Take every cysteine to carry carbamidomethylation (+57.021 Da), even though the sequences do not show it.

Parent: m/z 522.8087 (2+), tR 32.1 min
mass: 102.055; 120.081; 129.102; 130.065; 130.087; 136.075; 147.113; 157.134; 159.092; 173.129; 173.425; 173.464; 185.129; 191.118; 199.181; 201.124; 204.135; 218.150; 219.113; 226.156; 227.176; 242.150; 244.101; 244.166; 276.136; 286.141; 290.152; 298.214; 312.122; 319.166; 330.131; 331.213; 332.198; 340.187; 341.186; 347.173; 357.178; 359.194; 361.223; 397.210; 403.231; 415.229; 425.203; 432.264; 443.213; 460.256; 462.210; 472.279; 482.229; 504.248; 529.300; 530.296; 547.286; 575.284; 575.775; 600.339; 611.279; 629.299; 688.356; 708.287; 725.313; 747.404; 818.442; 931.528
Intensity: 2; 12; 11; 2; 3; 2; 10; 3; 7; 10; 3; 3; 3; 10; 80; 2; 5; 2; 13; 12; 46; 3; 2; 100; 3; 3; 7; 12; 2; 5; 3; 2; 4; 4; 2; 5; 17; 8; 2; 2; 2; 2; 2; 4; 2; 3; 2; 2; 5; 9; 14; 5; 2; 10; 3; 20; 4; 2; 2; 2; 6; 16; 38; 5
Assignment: LLAFAGLDPK (confidence 0.99)
Modified residues: none | Chemical formula: C50H81N11O13 | Mass error: +1.3 ppm | Share of listed intensity explained: 78% | Bond coverage: 9 of 9 | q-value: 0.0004 | Observed mass: 1043.603 Da | Order not fixed by the main ion series: none
Fragment annotation:
| m/z | ion |
|---|---|
| 244.166 | y_2 |
| 199.181 | a_2 |
| 227.176 | b_2 |
| 818.442 | y_8 |
| 600.339 | y_6 |
| 357.178 | internal AGLD |
| 747.404 | y_7 |
| 529.300 | y_5 |
| 219.113 | internal AF |
| 226.156 | y_2-H2O |
| 120.081 | Imm-F |
| 298.214 | b_3 |
| 129.102 | y_1-H2O |
| 147.113 | y_1 |
| 191.118 | internal AF-CO |
| 359.194 | y_3 |
| 290.152 | internal AFA |
| 931.528 | y_9 |
| 347.173 | internal AFAG |
| 332.198 | internal LAF |
| 286.141 | internal GLD |
| 242.150 | internal AGL |
| 130.087 | y_1-NH3 |
| 157.134 | internal LA-CO |
| 276.136 | internal FAG |
| 185.129 | internal LA |
| 472.279 | y_4 |
| 341.186 | y_3-H2O |

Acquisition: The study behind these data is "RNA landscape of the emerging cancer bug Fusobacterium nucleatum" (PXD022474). Sampled organism(s): Fusobacterium nucleatum subsp. nucleatum ATCC 23726. Sample conditions: strain: ATCC 23726. The protein sample was treated with trypsin for digestion. Peptides were fragmented with HCD and the spectra were recorded on Orbitrap Fusion.